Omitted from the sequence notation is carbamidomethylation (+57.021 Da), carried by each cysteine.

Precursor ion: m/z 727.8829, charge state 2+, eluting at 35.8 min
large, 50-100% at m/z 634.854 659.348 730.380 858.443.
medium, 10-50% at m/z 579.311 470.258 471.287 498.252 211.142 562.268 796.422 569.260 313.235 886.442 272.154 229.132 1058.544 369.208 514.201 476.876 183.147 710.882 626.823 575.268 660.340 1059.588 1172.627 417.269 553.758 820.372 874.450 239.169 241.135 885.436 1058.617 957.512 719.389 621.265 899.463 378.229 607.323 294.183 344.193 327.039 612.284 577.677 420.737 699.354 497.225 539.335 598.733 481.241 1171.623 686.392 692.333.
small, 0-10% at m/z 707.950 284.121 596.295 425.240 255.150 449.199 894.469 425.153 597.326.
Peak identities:
| m/z | ion |
|---|---|
| 659.348 | y6 |
| 730.380 | y7 +A |
| 858.443 | y8 +Q |
| 957.512 | y9 +V |
| 1058.544 | y10 +T |
| 1171.623 | y11 +L |
| 634.854 | y12²⁺ +P |
| 284.121 | b3 +GEP |
| 498.252 | b5 +LT |
| 597.326 | b6 +V |
| 796.422 | b8 +QA |
| 470.258 | y9-H2O²⁺ |
| 579.311 | b6-H2O |
Peptide call: GEPLTVQAPGTQTR (almost certain)
Modified residues: none | Monoisotopic mass: 1453.7525 Da | Intensity explained: 38% | Precursor neutral mass: 1453.751 Da | Order not shown by the fragments: G1-E2, P9-R14

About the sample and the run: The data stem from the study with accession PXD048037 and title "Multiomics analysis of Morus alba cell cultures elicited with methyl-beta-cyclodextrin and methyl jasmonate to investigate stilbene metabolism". Sampled organism(s): Morus alba. Sample conditions: material: suspension culture cells; extract: total protein, phenol extraction, tryptic digest. The protease here was trypsin. MS2 spectra: CID, acquired on 6550 iFunnel Q-TOF LC/MS.